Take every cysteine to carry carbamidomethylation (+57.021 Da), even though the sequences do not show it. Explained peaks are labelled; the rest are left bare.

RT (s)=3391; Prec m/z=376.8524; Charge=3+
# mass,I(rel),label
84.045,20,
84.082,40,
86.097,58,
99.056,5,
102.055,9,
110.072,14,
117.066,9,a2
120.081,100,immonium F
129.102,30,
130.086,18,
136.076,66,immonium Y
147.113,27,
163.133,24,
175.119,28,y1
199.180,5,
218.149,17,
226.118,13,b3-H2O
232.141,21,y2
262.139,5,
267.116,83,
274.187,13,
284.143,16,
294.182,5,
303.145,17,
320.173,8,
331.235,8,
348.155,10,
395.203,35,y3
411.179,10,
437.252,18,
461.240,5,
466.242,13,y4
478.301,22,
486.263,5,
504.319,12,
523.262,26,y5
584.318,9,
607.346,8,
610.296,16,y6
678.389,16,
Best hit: GSVAGFSGAYGR (confidence 99%)
PTMs: none
Elemental formula: C49H73N15O16
Calculated monoisotopic mass: 1127.5360 Da
Precursor mass error: -0.5 ppm
Share of listed intensity explained: 38%
From protein: Large ribosomal subunit protein uL3 (rplC, P56031)
Order not shown by the fragments: G1-F6

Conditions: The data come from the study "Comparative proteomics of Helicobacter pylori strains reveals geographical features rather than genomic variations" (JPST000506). The sample: organism: Helicobacter pylori. Protease: trypsin.